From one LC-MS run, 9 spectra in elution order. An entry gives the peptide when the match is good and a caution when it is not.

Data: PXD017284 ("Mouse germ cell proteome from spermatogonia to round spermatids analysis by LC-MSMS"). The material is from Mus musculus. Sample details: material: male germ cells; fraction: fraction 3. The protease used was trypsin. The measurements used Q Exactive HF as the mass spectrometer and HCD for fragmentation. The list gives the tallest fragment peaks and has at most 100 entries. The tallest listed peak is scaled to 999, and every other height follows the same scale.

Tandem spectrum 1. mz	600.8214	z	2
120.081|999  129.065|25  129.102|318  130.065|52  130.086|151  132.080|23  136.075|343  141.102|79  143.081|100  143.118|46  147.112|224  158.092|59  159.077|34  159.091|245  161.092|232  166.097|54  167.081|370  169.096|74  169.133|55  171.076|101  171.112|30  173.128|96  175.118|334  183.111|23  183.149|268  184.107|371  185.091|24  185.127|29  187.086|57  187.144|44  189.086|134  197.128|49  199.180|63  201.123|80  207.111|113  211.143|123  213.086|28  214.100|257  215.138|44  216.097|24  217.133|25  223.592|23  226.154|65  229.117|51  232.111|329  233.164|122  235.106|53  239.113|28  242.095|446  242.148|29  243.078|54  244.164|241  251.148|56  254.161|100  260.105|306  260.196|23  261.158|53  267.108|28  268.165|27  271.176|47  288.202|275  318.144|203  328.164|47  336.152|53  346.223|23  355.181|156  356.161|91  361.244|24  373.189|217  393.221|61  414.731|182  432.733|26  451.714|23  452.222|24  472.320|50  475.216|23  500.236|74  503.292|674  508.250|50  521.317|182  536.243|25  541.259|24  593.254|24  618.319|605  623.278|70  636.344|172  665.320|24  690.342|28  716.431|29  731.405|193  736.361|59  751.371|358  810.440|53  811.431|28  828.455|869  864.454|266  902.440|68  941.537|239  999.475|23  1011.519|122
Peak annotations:
  175.118 y(1)
  288.202 y(2)
  503.292 y(4)
  618.319 y(5)
  731.405 y(6)
  828.455 y(7)
  414.731 y(7) 2+
  941.537 y(8)
  260.105 b(2)
  373.189 b(3)
  158.092 y(1)-NH3
  271.176 y(2)-NH3
  810.440 y(7)-H2O
  811.431 y(7)-NH3
  242.095 b(2)-H2O
  243.078 b(2)-NH3
  355.181 b(3)-H2O
  356.161 b(3)-NH3
  232.111 a(2)
  541.259 int PLN[+0.9840]TN
Peptide call: QMLPLN[+0.9840]TNIR 0.98

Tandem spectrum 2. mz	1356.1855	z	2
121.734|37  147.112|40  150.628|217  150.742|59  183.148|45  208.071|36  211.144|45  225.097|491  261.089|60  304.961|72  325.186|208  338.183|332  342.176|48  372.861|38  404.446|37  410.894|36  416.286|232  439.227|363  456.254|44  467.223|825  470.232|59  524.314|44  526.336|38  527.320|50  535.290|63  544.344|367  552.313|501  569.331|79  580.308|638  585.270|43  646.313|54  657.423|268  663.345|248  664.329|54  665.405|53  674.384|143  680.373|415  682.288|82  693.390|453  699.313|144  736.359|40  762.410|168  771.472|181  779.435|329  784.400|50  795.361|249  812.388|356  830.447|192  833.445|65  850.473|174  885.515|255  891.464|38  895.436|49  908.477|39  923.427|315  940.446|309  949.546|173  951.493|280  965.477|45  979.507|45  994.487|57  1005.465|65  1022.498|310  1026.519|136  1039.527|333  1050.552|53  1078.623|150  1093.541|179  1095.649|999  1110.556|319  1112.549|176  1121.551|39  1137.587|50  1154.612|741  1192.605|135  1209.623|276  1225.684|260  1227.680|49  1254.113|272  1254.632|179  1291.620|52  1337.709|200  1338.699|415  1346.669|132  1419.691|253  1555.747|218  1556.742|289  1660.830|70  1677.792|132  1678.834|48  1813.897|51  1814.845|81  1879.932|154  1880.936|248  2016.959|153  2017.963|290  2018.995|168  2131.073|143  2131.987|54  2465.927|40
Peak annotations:
  147.112 y(1)
  1154.612 y(11)
  1879.932 y(18)
  2016.959 y(19)
  225.097 b(2)
  338.183 b(3)
  467.223 b(4)
  580.308 b(5)
  693.390 b(6)
  830.447 b(7)
  1555.747 b(14)
  1137.587 y(11)-NH3
  439.227 a(4)
  552.313 a(5)
  1346.669 prec-NH3 2+
  680.373 int PRPTVE
  1556.742 b(14) isotope
  1880.936 y(18) isotope
  2017.963 y(19) isotope
Peptide call: SHIEIIHGYATFADGPRPTVEVN[+0.9840]GK with an M+2 precursor 0.25

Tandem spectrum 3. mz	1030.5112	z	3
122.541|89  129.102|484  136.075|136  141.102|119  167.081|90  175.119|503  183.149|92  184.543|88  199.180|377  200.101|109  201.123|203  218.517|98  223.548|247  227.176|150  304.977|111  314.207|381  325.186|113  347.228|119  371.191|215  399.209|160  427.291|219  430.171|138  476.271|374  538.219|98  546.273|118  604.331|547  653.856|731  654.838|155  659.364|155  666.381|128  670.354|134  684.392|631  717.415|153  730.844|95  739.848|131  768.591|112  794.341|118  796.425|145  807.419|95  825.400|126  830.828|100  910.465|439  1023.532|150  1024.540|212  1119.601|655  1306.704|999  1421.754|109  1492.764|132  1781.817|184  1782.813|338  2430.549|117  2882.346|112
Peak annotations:
  175.119 y(1)
  399.209 y(3)
  546.273 y(4)
  659.364 y(5)
  796.425 y(6)
  910.465 y(7)
  1023.532 y(8)
  1306.704 y(11)
  653.856 y(11) 2+
  1421.754 y(12)
  1492.764 y(13)
  670.354 b(6)
  807.419 b(7)
  1781.817 b(17)
  739.848 b(14)-H2O 2+
  825.400 b(16)-NH3 2+
  1024.540 y(8) isotope
  1782.813 b(17) isotope
Peptide call: KIAQNDHDLGDTSTVADPSVINHLFSHR with an M+2 precursor 0.90

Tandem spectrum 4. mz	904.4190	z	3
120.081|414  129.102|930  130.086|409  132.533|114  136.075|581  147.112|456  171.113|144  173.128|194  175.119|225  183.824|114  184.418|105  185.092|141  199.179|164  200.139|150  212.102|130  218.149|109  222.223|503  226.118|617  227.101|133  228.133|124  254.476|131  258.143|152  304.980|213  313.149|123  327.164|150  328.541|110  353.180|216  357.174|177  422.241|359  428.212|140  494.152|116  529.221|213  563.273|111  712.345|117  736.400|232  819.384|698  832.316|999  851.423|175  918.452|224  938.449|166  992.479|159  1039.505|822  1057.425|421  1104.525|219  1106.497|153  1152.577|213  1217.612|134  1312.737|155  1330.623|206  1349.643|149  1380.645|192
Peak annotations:
  147.112 y(1)
  422.241 y(3)
  736.400 y(6)
  851.423 y(7)
  938.449 y(8)
  1039.505 y(9)
  1152.577 y(10)
  832.316 b(8)
  1057.425 b(10)
  529.221 b(10) 2+
  129.102 y(1)-H2O
  130.086 y(1)-NH3
  258.143 y(2)-NH3
  1349.643 y(12)-H2O
  120.081 immonium F
Peptide call: GSNHSSDFPQLSSTNLTSN[+0.9840]SNLFQK 0.85

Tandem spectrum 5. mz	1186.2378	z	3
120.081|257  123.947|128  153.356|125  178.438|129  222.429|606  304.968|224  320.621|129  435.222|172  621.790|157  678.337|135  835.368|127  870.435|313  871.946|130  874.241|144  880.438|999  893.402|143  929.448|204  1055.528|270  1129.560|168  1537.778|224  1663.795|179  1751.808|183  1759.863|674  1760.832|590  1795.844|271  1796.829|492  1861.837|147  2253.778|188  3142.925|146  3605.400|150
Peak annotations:
  435.222 y(4)
  1759.863 y(17)
  880.438 y(17) 2+
  870.435 b(8)
  1795.844 b(17)
  621.790 b(12)-H2O 2+
  678.337 b(13)-H2O 2+
  120.081 immonium F
Peptide call: RPSQSSQVSESSLSSFTPPLSGINTSESLESNSK with an M+2 precursor 0.60

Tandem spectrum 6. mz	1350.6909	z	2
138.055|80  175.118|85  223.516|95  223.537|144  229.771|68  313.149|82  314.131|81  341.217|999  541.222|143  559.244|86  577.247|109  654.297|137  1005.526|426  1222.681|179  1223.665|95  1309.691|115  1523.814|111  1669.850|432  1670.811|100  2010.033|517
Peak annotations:
  341.217 y(3)
  1222.681 y(11)
  1309.691 y(12)
  1523.814 y(14)
  2010.033 y(18)
  1005.526 y(18) 2+
  577.247 b(6)
  559.244 b(6)-H2O
  1669.850 b(16)-H2O
Peptide call: ASSTTELPPEYLTSPLSQQSQLPPK with an M+1 precursor 0.90

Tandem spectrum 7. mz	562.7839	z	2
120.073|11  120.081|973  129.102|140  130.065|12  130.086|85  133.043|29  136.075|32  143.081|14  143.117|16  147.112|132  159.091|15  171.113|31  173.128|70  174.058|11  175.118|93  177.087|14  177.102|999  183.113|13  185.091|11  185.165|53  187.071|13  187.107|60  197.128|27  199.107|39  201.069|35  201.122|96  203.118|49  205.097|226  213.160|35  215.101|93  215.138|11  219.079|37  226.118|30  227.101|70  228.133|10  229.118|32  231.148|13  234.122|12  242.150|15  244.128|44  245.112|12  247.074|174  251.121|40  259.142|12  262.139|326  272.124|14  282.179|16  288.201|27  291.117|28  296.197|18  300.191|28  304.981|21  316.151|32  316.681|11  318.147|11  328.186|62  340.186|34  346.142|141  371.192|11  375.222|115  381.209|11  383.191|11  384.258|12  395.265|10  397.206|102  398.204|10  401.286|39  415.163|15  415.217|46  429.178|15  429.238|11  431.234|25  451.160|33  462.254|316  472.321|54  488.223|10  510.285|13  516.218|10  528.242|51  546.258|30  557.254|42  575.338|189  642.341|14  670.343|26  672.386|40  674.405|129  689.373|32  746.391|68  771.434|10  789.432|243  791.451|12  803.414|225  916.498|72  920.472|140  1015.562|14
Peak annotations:
  147.112 y(1)
  262.139 y(2)
  375.222 y(3)
  462.254 y(4)
  575.338 y(5)
  674.405 y(6)
  789.432 y(7)
  920.472 y(8)
  205.097 b(2)
  451.160 b(4)
  129.102 y(1)-H2O
  130.086 y(1)-NH3
  244.128 y(2)-H2O
  245.112 y(2)-NH3
  177.102 a(2)
  173.128 int IS-CO
  183.113 int IS-H2O
  185.165 int VI-CO
  187.107 int DV-CO
  201.122 int IS
  213.160 int VI
  215.101 int DV
  219.079 int MD-CO
  229.118 int ID
  247.074 int MD
  282.179 int VIS-H2O
  300.191 int VIS
  316.151 int SID
  328.186 int DVI
  346.142 int MDV
  415.217 int DVIS
  120.081 immonium F
Peptide call: GFMDVISIDK 0.99

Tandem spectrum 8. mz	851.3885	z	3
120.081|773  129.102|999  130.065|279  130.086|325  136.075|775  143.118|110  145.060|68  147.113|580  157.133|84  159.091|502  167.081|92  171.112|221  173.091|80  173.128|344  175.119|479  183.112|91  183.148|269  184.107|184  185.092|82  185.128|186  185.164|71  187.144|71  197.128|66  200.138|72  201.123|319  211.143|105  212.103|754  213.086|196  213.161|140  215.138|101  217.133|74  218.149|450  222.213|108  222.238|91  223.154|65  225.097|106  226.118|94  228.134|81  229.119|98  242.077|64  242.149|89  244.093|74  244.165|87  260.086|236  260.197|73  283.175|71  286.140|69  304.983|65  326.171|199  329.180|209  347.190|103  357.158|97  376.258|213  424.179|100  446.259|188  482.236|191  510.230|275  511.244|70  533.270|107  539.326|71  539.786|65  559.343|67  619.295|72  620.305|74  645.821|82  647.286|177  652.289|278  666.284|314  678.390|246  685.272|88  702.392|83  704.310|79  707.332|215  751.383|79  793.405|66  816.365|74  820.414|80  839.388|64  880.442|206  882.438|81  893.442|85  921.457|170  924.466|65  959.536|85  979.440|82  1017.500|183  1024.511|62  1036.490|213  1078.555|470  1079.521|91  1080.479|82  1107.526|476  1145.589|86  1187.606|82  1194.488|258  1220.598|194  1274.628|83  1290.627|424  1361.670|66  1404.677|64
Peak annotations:
  147.113 y(1)
  218.149 y(2)
  347.190 y(3)
  533.270 y(4)
  620.305 y(5)
  707.332 y(6)
  820.414 y(7)
  921.457 y(8)
  1036.490 y(9)
  1107.526 y(10)
  1220.598 y(11)
  260.086 b(3)
  510.230 b(5)
  647.286 b(6)
  704.310 b(7)
  1194.488 b(11)
  666.284 b(12) 2+
  129.102 y(1)-H2O
  130.086 y(1)-NH3
  200.138 y(2)-H2O
  201.123 y(2)-NH3
  329.180 y(3)-H2O
  242.077 b(3)-H2O
  482.236 a(5)
  619.295 a(6)
  120.081 immonium F
  159.091 immonium W
Peptide call: DSGLHHGPMFDHLADTLSSWEAK with an M+1 precursor 0.99

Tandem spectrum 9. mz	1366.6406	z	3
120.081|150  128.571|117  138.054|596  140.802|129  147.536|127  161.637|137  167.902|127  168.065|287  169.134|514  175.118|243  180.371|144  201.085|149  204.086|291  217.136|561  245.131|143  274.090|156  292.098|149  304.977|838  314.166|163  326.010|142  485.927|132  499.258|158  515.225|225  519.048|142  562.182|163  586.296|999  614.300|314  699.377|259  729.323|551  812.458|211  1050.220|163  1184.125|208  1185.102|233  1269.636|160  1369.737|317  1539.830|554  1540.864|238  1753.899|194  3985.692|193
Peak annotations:
  499.258 y(4)
  586.296 y(5)
  699.377 y(6)
  812.458 y(7)
  1369.737 y(12)
  1539.830 y(14)
  1184.125 y(22) 2+
  245.131 b(2)
  217.136 a(2)
  515.225 int PGTC[+57.0215]V
  120.081 immonium F
Peptide call: LMAEDDEEEQSFFSAPGTC[+57.0215]VVDVGITNTQLIISHSQK with an M+2 precursor 0.60